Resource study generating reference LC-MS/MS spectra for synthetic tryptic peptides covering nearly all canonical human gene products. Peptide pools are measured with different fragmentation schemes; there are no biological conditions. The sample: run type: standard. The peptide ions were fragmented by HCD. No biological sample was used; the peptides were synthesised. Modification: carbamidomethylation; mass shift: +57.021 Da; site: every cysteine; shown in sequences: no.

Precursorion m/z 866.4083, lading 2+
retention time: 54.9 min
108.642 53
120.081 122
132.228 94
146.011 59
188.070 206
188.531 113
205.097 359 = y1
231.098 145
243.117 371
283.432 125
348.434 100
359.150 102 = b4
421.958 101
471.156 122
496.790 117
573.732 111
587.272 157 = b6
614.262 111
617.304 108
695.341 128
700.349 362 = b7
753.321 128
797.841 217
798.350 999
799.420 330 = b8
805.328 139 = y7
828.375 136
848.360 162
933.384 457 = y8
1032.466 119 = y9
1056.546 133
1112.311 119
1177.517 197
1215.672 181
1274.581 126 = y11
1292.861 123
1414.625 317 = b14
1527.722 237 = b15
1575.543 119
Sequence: SGDVVELVQEGDEGLW (secure)
Mods: none; Calculated mass: 1730.7999 Da; Intensity explained: 37%; Bonds covered: 8 of 15; Order not shown by the fragments: S1-V4, E10-G14